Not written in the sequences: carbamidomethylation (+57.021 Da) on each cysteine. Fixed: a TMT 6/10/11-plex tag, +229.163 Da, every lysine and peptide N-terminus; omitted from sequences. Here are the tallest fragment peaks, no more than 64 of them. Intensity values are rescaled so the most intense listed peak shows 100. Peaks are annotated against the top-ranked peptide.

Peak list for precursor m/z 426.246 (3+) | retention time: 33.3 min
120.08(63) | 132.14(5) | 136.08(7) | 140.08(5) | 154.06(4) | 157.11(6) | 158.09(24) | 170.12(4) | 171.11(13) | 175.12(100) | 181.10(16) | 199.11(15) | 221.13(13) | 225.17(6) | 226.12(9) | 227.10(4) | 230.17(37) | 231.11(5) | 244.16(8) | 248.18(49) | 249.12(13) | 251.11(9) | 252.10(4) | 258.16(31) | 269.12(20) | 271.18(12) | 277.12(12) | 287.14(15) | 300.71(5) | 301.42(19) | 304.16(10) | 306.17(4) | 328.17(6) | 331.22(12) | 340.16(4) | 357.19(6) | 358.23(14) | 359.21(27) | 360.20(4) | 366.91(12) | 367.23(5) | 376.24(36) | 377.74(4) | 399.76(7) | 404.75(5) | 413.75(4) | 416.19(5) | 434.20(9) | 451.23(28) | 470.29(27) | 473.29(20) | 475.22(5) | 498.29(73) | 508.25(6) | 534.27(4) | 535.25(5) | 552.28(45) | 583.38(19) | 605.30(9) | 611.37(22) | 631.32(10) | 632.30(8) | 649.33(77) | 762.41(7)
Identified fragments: 120.08 imm. F; 157.11 y1-H2O; 158.09 y1-NH3; 171.11 int(PT-CO); 175.12 y1; 181.10 int(PT-H2O); 199.11 int(PT); 221.13 int(TF-CO); 226.12 y3++; 230.17 cleaved tag; 231.11 int(TF-H2O); 249.12 int(TF); 258.16 b2++; 277.12 int(FE); 287.14 y2-NH3; 304.16 y2; 331.22 a1; 359.21 b1; 404.75 b5-H2O++; 413.75 b5++; 434.20 y3-NH3; 451.23 y3; 475.22 int(PTFE); 498.29 b2-NH3; 534.27 y4-H2O; 535.25 y4-NH3; 552.28 y4; 611.37 b3-NH3; 631.32 y5-H2O; 632.30 y5-NH3; 649.33 y5; 762.41 y6
Plausible peptides:
1. ERIPTFER (99%)
Mods: only the fixed ones | Elemental formula: C54[13C]4H94N15[15N]O16 | Source protein: V-type proton ATPase 116 kDa subunit a 1 (Atp6v0a1, Q9Z1G4) | Observed mass: 1275.716 Da | Residues the ladder does not order: none

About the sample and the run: The biological source of the sample is Mus musculus. Recorded for this sample: run type: fraction series; material: hippocampus; time: 12 months of age; extract: RIPA-insoluble fraction (8 M urea, 2% SDS); tmt mix: wild type and N40K transgenic; fraction: 35. Enzymatic digestion was performed using trypsin. Setup: Q Exactive HF, HCD.